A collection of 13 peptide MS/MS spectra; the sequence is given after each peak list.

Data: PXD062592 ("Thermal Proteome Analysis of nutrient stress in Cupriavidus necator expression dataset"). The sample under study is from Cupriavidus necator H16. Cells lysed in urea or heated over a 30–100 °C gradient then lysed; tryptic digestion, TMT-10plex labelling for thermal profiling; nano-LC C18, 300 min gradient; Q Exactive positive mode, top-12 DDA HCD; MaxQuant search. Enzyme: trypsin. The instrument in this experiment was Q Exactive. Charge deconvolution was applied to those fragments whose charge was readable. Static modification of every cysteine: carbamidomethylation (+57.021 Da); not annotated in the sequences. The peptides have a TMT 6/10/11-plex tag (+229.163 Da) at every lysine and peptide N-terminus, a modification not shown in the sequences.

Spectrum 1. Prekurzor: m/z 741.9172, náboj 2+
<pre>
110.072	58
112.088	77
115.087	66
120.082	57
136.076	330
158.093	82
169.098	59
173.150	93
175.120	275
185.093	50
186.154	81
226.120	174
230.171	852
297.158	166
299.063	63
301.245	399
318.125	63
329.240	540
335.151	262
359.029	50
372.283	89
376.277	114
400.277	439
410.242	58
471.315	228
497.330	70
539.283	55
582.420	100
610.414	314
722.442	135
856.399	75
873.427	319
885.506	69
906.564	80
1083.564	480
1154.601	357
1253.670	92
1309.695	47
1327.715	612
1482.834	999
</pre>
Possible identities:
1. VAPIPQALECR	confident, 99%
Assigned peaks:
mz,ion
1482.834,precursor
230.171,intact tag
329.240,b1
1083.564,y9
400.277,b2
301.245,a1
1154.601,y10
873.427,y7
610.414,b4
175.120,y1
335.151,y2
226.120,internal PQ
297.158,internal PQA
582.420,a4
372.283,a2
158.093,y1-NH3
906.564,b7
112.088,imm. R-NH3
856.399,y7-NH3
497.330,b3
318.125,y2-NH3
169.098,internal AP
410.242,internal IPQA
539.283,internal PQALE

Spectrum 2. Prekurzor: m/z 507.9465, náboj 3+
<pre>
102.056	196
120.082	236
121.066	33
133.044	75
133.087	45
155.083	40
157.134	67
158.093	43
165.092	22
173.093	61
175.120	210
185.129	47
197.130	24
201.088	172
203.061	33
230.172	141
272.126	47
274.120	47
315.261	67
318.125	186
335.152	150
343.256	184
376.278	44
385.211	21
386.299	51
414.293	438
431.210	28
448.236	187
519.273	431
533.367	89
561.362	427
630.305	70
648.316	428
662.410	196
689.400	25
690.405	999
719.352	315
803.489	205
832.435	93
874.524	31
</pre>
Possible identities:
1. LAFELAEALCR	confident, 99%
Assigned peaks:
mz,ion
690.405,b4
414.293,b2
519.273,y4
648.316,y5
561.362,b3
719.352,y6
120.082,imm. F
175.120,y1
803.489,b5
102.056,imm. E
662.410,a4
448.236,y3
318.125,y2-NH3
343.256,b1
201.088,internal AE
335.152,y2
230.172,intact tag
832.435,y7
533.367,a3
133.044,imm. C(cam)
630.305,y5-H2O
315.261,a1
157.134,internal LA-CO
173.093,internal AE-CO
386.299,a2
185.129,internal LA
272.126,internal AEA
158.093,y1-NH3
874.524,b6
431.210,y3-NH3
385.211,internal LAEA

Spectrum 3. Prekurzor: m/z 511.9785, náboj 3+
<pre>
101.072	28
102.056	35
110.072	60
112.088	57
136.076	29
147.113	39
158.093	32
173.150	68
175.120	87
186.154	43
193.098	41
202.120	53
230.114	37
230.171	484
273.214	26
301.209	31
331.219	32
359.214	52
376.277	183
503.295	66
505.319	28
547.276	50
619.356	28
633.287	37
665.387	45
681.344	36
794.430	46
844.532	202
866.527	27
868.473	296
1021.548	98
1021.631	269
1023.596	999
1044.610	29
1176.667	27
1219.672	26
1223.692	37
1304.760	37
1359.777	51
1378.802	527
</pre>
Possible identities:
1. AKADAENK	fairly confident, 90%
Assigned peaks:
mz,ion
230.171,intact tag
844.532,b4
376.277,y1
102.056,imm. E
301.209,b1
1044.610,b6
273.214,a1

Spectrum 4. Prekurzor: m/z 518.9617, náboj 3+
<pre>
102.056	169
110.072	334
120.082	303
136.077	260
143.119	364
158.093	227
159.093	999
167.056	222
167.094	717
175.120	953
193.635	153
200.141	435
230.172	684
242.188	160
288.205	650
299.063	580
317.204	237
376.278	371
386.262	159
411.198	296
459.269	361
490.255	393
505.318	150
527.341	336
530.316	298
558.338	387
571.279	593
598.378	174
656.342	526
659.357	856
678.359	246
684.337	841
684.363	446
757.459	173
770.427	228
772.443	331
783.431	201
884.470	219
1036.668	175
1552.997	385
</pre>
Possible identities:
1. SPLAGDNLVNIGR	fairly confident, 90%
Assigned peaks:
mz,ion
175.120,y1
230.172,intact tag
558.338,y5
459.269,y4
527.341,b3
317.204,b1
770.427,b6
158.093,y1-NH3
884.470,b7
598.378,b4
386.262,a2

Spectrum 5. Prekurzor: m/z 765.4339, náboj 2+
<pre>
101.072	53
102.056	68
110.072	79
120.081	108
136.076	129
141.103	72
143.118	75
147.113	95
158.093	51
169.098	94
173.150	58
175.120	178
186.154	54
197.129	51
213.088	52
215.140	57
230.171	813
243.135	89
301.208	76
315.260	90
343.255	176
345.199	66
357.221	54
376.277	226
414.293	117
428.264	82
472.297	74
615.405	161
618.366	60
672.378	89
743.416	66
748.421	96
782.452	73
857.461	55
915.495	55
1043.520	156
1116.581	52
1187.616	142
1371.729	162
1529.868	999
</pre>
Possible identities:
1. IAYGNPASVPVGR	fairly confident, 90%
Assigned peaks:
mz,ion
1529.868,precursor
230.171,intact tag
175.120,y1
343.255,b1
1187.616,y12
136.076,imm. Y
414.293,b2
748.421,b5
315.260,a1
428.264,y4
782.452,y8
1116.581,y11
158.093,y1-NH3

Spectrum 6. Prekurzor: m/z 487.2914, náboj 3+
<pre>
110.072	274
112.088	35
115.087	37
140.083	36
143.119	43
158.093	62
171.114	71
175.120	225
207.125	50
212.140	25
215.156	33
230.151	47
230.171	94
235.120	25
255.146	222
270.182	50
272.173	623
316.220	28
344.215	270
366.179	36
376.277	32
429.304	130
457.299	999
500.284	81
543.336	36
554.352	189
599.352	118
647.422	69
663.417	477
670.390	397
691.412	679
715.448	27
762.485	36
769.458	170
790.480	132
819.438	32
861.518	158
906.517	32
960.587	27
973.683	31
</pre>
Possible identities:
1. NLPHVAVVEPR	confident, 99%
Assigned peaks:
mz,ion
457.299,b2
691.412,b4
272.173,y2
663.417,a4
670.390,y6
110.072,imm. H
344.215,b1
175.120,y1
255.146,y2-NH3
554.352,b3
769.458,y7
861.518,b6
790.480,b5
429.304,a2
599.352,y5
230.171,intact tag
500.284,y4
171.114,internal VA
158.093,y1-NH3
207.125,internal PH-CO
270.182,internal VAV
143.119,internal VA-CO
762.485,a5
112.088,imm. R-NH3
906.517,y8
316.220,a1
960.587,b7
235.120,internal PH

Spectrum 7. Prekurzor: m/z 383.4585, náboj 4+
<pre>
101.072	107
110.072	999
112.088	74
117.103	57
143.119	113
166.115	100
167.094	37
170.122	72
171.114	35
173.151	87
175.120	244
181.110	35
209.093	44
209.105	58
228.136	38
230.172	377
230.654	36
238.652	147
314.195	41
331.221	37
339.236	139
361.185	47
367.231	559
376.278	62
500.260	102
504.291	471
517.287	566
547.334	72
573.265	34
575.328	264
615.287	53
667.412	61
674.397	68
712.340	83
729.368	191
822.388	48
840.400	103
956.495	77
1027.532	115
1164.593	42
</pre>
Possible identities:
1. HHAVQPDGERR	confident, 99%
Assigned peaks:
mz,ion
110.072,imm. H
517.287,y4
367.231,b1
504.291,b2
230.172,intact tag
575.328,b3
175.120,y1
729.368,y6
339.236,a1
1027.532,y9
143.119,internal AV-CO
101.072,imm. Q
840.400,y7-NH3
500.260,y4-NH3
166.115,y2(2+)
712.340,y6-NH3
956.495,y8
112.088,imm. R-NH3
547.334,a3
674.397,b4
209.105,internal HA
615.287,y5-NH3
1164.593,y10
314.195,y2-NH3
228.136,internal VQ
331.221,y2
171.114,internal AV
181.110,internal HA-CO

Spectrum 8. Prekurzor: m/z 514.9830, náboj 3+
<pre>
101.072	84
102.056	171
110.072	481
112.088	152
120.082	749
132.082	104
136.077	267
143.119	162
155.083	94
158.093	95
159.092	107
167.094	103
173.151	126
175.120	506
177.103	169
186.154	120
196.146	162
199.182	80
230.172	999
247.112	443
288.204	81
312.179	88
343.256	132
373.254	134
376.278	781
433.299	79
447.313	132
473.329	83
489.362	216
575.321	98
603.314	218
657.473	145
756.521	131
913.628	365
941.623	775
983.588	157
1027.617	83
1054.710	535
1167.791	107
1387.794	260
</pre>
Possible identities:
1. VNCIAPGLIK	fairly confident, 90%
Assigned peaks:
mz,ion
230.172,intact tag
376.278,y1
603.314,b3
489.362,y2
756.521,y5
575.321,a3

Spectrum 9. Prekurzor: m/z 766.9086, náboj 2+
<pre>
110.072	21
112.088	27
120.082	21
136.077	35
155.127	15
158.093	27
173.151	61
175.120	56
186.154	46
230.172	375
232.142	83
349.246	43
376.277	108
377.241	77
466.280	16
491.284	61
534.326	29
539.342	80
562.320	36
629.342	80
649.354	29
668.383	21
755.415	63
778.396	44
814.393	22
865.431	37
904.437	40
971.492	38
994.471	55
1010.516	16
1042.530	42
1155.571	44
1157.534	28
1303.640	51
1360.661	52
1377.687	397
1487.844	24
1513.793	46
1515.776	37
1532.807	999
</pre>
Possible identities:
1. FNASQSEYK isolated at M+1	fairly confident, 90%
Assigned peaks:
mz,ion
230.172,intact tag
376.277,y1
539.342,y2
377.241,b1
755.415,y4
491.284,b2
349.246,a1
562.320,b3
136.077,imm. Y
534.326,a3
649.354,b4
668.383,y3
120.082,imm. F

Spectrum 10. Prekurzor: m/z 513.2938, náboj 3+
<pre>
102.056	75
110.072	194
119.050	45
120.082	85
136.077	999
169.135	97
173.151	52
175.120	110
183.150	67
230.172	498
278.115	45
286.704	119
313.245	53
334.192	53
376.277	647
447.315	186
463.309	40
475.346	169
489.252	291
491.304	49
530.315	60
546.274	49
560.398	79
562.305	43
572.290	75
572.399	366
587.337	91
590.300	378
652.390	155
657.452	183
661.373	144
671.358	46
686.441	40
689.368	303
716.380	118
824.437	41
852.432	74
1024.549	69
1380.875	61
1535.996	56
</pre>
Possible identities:
1. SGDTVYNPVK	confident, 99%
Assigned peaks:
mz,ion
136.077,imm. Y
376.277,y1
230.172,intact tag
590.300,b4
572.399,y3
689.368,b5
489.252,b3
475.346,y2
661.373,a5
286.704,y3(2+)
572.290,b4-H2O
852.432,b6
671.358,b5-H2O
278.115,internal YN
562.305,a4
824.437,a6
686.441,y4

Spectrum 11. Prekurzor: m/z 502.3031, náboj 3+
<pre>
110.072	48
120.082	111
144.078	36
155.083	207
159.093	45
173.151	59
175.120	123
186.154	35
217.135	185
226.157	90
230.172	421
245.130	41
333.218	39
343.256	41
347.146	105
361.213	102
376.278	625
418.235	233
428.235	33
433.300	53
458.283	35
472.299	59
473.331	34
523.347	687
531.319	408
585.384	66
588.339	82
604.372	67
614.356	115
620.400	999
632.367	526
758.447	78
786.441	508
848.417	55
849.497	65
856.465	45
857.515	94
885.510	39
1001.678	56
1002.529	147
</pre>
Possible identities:
1. MGITPGVPFK	confident, 99%
Assigned peaks:
mz,ion
620.400,y3
523.347,y2
376.278,y1
632.367,b4
786.441,b6
230.172,intact tag
531.319,b3
418.235,b2
155.083,internal PG
217.135,internal PF-CO
614.356,b4-H2O
120.082,imm. F
361.213,b1
857.515,a7
758.447,a6
604.372,a4
245.130,internal PF
333.218,a1
885.510,b7

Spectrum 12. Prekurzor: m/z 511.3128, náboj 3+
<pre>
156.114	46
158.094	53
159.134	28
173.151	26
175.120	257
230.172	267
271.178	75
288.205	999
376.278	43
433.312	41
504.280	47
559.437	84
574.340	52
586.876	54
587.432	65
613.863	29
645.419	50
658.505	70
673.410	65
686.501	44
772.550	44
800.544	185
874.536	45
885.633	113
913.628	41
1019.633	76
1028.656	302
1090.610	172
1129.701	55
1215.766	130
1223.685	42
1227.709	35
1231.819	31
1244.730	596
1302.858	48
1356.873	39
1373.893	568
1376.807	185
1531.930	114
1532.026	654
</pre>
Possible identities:
1. KVNIDTDIR	confident, 99%
Assigned peaks:
mz,ion
288.205,y2
1244.730,b7
1028.656,b5
230.172,intact tag
175.120,y1
800.544,b3
1531.930,precursor
885.633,a4
559.437,a1
271.178,y2-NH3
658.505,a2
587.432,b1
1129.701,b6
158.094,y1-NH3
504.280,y4
686.501,b2
772.550,a3
913.628,b4
1227.709,b7-NH3
613.863,b7-H2O(2+)

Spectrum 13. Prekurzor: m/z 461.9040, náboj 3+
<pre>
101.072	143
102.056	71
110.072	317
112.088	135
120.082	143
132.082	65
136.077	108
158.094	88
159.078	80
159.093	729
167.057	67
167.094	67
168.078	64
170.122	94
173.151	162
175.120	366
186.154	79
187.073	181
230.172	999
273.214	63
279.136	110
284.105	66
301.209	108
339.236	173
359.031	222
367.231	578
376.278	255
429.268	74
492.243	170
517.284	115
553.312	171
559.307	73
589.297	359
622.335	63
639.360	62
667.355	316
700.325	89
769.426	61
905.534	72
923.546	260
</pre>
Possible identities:
1. HWNQPSTER	confident, 99%
Assigned peaks:
mz,ion
230.172,intact tag
159.093,imm. W
367.231,b1
175.120,y1
589.297,y5
110.072,imm. H
667.355,b3
339.236,a1
553.312,b2
492.243,y4
101.072,imm. Q
112.088,imm. R-NH3
700.325,y6-NH3
158.094,y1-NH3
102.056,imm. E
639.360,a3